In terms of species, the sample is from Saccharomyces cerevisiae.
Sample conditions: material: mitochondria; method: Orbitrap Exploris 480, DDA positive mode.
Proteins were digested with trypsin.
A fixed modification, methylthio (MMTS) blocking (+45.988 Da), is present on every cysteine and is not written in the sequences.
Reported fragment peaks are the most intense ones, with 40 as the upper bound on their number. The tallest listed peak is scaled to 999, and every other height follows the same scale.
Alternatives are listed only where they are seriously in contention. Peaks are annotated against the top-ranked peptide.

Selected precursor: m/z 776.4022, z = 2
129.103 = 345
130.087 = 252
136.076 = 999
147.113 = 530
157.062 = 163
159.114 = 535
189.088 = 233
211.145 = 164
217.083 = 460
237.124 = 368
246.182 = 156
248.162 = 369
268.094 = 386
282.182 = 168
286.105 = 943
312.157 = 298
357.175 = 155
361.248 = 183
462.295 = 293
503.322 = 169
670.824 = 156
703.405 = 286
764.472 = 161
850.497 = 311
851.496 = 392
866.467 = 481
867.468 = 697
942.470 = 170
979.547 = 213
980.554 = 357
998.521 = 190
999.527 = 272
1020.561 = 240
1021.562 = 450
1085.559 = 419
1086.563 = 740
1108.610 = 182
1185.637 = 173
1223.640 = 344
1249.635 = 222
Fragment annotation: 129.103 is y1-H2O; 130.087 is y1-NH3; 136.076 is immonium Y; 147.113 is y1; 189.088 is a2; 217.083 is b2; 246.182 is y2; 312.157 is b3-H2O; 503.322 is y5; 703.405 is y7; 866.467 is y8; 979.547 is y9
Best match: DTLDQLYAEGSLVK [high, 99%]
Mods: none
Elemental formula: C68H110N16O25
Intensity explained: 32%
Cleavages seen: 7 of 13
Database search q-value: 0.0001
Species: Saccharomyces cerevisiae